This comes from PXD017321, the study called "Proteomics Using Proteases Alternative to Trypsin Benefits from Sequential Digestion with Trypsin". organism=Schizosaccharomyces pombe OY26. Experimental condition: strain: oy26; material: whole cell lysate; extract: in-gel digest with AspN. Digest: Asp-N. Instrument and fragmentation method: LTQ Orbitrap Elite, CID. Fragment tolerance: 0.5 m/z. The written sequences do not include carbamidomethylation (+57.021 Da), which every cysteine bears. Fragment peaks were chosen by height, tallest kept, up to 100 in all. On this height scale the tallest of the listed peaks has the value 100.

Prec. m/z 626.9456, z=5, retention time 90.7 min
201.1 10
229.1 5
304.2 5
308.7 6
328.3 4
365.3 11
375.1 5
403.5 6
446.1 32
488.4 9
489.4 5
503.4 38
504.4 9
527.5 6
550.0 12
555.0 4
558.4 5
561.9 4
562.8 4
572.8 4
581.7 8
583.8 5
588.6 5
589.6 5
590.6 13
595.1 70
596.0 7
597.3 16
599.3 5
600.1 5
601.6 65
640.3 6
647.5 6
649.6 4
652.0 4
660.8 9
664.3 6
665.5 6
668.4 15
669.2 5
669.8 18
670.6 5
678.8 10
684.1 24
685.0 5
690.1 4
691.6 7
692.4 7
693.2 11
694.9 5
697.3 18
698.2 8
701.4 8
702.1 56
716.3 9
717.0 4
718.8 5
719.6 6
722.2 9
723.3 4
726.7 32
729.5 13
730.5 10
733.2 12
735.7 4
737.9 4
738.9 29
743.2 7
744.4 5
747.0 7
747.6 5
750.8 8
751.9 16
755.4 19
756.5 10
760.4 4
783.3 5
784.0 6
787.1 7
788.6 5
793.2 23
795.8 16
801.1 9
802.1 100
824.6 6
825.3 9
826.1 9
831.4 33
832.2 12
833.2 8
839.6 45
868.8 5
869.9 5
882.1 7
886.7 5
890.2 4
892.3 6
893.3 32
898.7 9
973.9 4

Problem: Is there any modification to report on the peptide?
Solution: No, none.

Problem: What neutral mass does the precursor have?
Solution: A neutral mass of 3129.692 Da follows from (m/z − 1.00728) × 5.

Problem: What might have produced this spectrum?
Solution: DLVKAIDYYQRSLTEHRTPDILSRLK (confidence 99%)

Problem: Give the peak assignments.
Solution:
503.4,y4
729.5,y6
365.3,y6^2
668.4,y11^2
831.4,y20^3
229.1,b2
328.3,b3
640.3,b6
755.4,b7
726.7,b12^2
898.7,b15^2
697.3,b17^3
201.1,a2
504.4,y4 13C
756.5,b7 13C